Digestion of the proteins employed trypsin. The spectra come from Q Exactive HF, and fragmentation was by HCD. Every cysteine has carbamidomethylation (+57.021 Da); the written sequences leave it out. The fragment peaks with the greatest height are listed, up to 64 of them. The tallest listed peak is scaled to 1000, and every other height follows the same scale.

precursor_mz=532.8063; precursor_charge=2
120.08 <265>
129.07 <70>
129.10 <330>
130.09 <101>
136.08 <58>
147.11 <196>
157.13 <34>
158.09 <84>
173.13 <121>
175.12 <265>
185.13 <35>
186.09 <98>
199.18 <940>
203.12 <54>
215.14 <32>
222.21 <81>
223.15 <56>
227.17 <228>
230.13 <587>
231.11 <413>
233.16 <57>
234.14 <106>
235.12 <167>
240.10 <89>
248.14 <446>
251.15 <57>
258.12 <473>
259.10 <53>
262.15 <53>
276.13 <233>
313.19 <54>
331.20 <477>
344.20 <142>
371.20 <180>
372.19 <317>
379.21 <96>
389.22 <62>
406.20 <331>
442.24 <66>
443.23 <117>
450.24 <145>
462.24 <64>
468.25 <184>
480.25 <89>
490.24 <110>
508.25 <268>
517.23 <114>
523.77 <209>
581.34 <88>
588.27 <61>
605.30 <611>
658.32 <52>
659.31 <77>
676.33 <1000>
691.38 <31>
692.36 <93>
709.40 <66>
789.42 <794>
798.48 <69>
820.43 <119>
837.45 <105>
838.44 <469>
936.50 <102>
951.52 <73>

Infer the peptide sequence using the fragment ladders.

For precursor m/z 532.8063 and charge 2+: neutral mass 1063.598 Da.

y ladder (C-terminus first), start = water + proton (19.018):
y1 147.11: +128.09 = K
y2 234.14: +87.03 = S
y3 331.20: +97.06 = P
y4 468.25: +137.05 = H
y5 581.34: +113.09 = L/I
y6 709.40: +128.06 = Q
y7 838.44: +129.04 = E
y8 951.52: +113.08 = L/I
Taking the last y ion from MH+ leaves 113.09 = L/I

It matches LIEQIHPSK, which is 1063.603 Da by calculation. The steps do not tell L from I, so the letters chosen there are not shown by the ladders.

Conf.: almost certain
Ion assignments:
* 147.11 = y_1
* 234.14 = y_2
* 331.20 = y_3
* 468.25 = y_4
* 581.34 = y_5
* 709.40 = y_6
* 838.44 = y_7
* 951.52 = y_8
* 227.17 = b_2
* 129.10 = y_1-H2O
* 130.09 = y_1-NH3
* 313.19 = y_3-H2O
* 450.24 = y_4-H2O
* 691.38 = y_6-H2O
* 820.43 = y_7-H2O
* 199.18 = a_2
* 379.21 = internal QIH
* 508.25 = internal EQIH
Probable co-eluting peptide: QFIAAQGSSR (2+), giving y_1 175.12, y_2 262.15, b_2 276.13, b_3 389.22, y_4 406.20, y_6 605.30, y_7 676.33, y_8 789.42